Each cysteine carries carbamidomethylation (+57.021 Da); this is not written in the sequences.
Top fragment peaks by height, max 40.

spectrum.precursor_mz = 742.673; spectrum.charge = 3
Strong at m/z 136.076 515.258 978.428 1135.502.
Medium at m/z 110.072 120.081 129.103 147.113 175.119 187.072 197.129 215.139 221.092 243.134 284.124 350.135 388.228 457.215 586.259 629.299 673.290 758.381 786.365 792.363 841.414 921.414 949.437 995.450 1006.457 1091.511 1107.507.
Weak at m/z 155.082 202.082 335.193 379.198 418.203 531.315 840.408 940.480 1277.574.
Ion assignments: 136.076 (imm Y) | 155.082 (int PG) | 175.119 (y1) | 187.072 (int GE) | 215.139 (int EI-CO) | 221.092 (int YG) | 243.134 (int EI) | 350.135 (int YGE) | 418.203 (y4) | 457.215 (b4) | 515.258 (y5) | 586.259 (b5) | 629.299 (y6) | 673.290 (b6) | 792.363 (y7) | 921.414 (y8) | 949.437 (b8) | 978.428 (y9) | 1006.457 (b9) | 1091.511 (y10) | 1107.507 (a10) | 1135.502 (b10) | 1277.574 (y12)
Candidate peptides:
1. GRQDESIYGEIGEYNPGGER: 99%
Monoisotopic mass: 2224.9985 Da; Explained intensity: 75%; Bond coverage: 13 of 19; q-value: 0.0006; Measured neutral mass: 2224.997 Da

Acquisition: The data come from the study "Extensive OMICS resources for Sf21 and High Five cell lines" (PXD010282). Species listed for the study: Spodoptera frugiperda and Trichoplusia ni. Recorded for this sample: strain: Sf21; material: cells; extract: tryptic peptides, high pH reversed-phase prefractionated; method: MaxQuant Andromeda peak list, HCD FTMS. The peptides result from digestion with trypsin. Fragment m/z values are singly charged equivalents where a charge could be assigned, and as recorded otherwise.